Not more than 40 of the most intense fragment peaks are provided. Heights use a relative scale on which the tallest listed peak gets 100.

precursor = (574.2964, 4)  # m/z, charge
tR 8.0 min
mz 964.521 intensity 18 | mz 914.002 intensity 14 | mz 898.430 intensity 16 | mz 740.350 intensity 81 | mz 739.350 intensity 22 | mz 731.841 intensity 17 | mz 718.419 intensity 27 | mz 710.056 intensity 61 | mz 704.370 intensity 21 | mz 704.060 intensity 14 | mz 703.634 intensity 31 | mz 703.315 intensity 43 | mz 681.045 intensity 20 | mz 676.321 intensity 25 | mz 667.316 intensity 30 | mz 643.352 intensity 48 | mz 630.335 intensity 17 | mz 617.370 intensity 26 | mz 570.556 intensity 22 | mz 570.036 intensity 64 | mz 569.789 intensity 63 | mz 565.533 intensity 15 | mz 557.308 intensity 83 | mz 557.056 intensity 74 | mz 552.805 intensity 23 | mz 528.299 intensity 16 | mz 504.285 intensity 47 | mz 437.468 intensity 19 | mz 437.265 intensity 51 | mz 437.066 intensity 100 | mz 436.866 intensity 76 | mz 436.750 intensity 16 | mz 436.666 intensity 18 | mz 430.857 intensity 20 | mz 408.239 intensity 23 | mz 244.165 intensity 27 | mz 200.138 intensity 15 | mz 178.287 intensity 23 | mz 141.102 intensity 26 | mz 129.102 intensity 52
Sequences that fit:
  LRQEQENHGTASAGPTLSNRK	high
Elemental formula: C93H156N34O34; Mass error: +1.8 ppm; Explained intensity: 39%; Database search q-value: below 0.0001; Order not fixed by the main ion series: L1-N7, G9-S12, S18-K21
What each peak is: y1-H2O 129.10; y7^2+ 408.24; y8^2+ 436.75; y4 504.29; parent-H2O^4+ 569.79; parent-NH3^4+ 570.04; y5 617.37; y13^2+ 630.34; b12-H2O^2+ 667.32; b12^2+ 676.32; b13-NH3^2+ 703.32; y6 718.42; b14-NH3^2+ 731.84; b14^2+ 740.35; b7 898.43

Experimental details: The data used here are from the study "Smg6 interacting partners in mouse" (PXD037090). The sample is from Mus musculus. Sample conditions: material: chromatoid body from testis; genotype: Smg6 germ-cell conditional knockout (Ngn3-Cre); extract: DDX4 immunoprecipitation (chromatoid body isolation). Cleaved with trypsin. The mass spectrometer used was LTQ Orbitrap Elite, with HCD as the fragmentation method.